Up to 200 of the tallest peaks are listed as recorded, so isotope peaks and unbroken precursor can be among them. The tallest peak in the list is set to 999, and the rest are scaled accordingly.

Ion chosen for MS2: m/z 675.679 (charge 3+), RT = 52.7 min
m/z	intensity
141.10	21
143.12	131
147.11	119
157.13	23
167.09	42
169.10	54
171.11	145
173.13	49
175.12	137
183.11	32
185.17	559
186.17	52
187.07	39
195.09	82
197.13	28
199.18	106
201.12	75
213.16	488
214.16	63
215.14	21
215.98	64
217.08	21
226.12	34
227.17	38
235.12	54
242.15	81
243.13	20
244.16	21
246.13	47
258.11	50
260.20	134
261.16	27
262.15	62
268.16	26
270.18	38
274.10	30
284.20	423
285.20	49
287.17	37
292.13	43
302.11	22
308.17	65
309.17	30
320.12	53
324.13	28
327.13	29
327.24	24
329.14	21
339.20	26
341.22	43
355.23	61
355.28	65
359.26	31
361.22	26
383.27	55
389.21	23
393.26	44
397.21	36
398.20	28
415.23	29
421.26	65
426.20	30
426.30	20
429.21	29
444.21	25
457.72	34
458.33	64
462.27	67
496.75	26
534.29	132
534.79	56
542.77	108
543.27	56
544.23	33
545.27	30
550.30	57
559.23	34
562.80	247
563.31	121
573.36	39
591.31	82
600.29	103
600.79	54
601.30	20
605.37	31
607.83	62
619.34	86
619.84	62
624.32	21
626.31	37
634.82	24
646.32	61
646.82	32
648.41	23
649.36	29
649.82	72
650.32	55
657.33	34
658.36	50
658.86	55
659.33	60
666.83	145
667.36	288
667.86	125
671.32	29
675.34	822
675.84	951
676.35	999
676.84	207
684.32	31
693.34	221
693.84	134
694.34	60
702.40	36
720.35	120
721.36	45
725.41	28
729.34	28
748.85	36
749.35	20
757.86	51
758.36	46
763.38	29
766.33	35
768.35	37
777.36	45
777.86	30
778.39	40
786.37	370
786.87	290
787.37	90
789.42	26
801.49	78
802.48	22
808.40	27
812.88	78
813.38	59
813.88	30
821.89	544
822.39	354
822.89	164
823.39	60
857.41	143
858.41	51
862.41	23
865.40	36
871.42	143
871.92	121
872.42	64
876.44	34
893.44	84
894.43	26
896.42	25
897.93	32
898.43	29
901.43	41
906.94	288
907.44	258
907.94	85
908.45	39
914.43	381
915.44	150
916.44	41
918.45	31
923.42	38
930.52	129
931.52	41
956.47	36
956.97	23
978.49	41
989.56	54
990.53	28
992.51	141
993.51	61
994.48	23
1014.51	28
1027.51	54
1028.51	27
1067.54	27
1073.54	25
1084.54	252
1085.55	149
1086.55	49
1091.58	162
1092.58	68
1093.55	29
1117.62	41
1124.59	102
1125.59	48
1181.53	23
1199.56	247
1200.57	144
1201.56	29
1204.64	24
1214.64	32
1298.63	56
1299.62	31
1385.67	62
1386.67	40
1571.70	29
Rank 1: LVAVAGESVDGLGHEETVSR (0.99)
Mods: none; Calculated monoisotopic mass: 2024.0174 Da; Bond coverage: 19 of 19; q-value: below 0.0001; From protein: Na(+)/H(+) exchange regulatory cofactor NHE-RF4 (Nherf4, Q99MJ6); Location: 311-330; Order not shown by the fragments: none
Identified fragments:
int VA-CO: 143.12
int GH-CO: 167.09
int VA: 171.11
int TV-CO: 173.13
y1: 175.12
int TV-H2O: 183.11
a2: 185.17
a2 M+1: 186.17
int GE: 187.07
int GH: 195.09
int TV: 201.12
b2: 213.16
b2 M+1: 214.16
int ES: 217.08
int AVA: 242.15
int AGE: 258.11
y2: 262.15
int VAV: 270.18
int GES: 274.10
b3: 284.20
b3 M+1: 285.20
int LGH: 308.17
int LGH M+1: 309.17
int GHE: 324.13
int VAVA: 341.22
y3: 361.22
b4: 383.27
y7(2+): 429.21
y8(2+): 457.72
y4: 462.27
y10(2+): 542.77
y10(2+) M+1: 543.27
y5: 591.31
y11(2+): 600.29
y11(2+) M+1: 600.79
y12(2+): 649.82
y12(2+) M+1: 650.32
y13(2+): 693.34
y13(2+) M+1: 693.84
y13(2+) M+2: 694.34
y6: 720.35
y6 M+1: 721.36
y14-H2O(2+): 748.85
y14-H2O(2+) M+1: 749.35
y14(2+): 757.86
y14(2+) M+1: 758.36
y15-H2O(2+): 777.36
y15(2+): 786.37
y15(2+) M+1: 786.87
y15(2+) M+2: 787.37
y16-H2O(2+): 812.88
y16-H2O(2+) M+1: 813.38
y16-H2O(2+) M+2: 813.88
y16(2+): 821.89
y16(2+) M+1: 822.39
y16(2+) M+2: 822.89
y16(2+) M+3: 823.39
y7: 857.41
y7 M+1: 858.41
y17(2+): 871.42
y17(2+) M+1: 871.92
y17(2+) M+2: 872.42
y8-H2O: 896.42
y18(2+): 906.94
y18(2+) M+1: 907.44
y18(2+) M+2: 907.94
y18(2+) M+3: 908.45
y8: 914.43
y8 M+1: 915.44
y8 M+2: 916.44
y19(2+): 956.47
y19(2+) M+1: 956.97
y9: 1027.51
y10: 1084.54
y10 M+1: 1085.55
y10 M+2: 1086.55
y11: 1199.56
y11 M+1: 1200.57
y12: 1298.63
y13: 1385.67
y13 M+1: 1386.67

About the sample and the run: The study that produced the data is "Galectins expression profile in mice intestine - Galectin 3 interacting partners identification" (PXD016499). Sample from Mus musculus. The protease here was trypsin. Fragmented by HCD.